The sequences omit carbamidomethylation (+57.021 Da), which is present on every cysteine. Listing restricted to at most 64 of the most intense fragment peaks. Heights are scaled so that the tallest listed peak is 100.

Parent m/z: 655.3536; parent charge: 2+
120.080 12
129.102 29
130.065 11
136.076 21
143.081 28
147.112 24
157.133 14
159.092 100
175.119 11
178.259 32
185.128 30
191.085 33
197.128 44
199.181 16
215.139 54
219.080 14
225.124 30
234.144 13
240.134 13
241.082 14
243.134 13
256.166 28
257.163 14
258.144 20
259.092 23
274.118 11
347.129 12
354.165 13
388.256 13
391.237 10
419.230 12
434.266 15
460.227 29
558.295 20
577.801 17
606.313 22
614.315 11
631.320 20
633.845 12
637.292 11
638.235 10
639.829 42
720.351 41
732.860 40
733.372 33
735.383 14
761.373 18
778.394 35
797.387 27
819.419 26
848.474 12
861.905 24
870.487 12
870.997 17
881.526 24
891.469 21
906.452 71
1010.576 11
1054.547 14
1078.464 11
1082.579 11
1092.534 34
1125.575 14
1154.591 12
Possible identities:
- IAAYLFK[+43.0058]GNNR, probable
Modified residues: carbamylation on K7 | Chemical formula: C59H92N18O16 | Precursor mass error: -0.9 ppm | Bond coverage: 7 of 10 | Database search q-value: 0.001 | Precursor neutral mass: 1308.693 Da | Order taken from the database: I1-A2, G8-N10
Explained peaks:
| m/z | ion |
|---|---|
| 120.080 | F immonium |
| 136.076 | Y immonium |
| 157.133 | a2 |
| 175.119 | y1 |
| 185.128 | b2 |
| 256.166 | b3 |
| 391.237 | a4 |
| 419.230 | b4 |
| 460.227 | y4 |
| 631.320 | y5 |
| 761.373 | y6-17 |
| 778.394 | y6 |
| 891.469 | y7 |
| 1054.547 | y8 |
| 1125.575 | y9 |

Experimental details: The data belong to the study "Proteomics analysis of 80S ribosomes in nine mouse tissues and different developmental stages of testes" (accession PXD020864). The biological source of the sample is Mus musculus. Experimental condition: material: brain; time: adult; extract: 80S ribosome (monosome) proteins. Protease for the digest: trypsin. Run on Orbitrap Fusion Lumos, fragmented with HCD.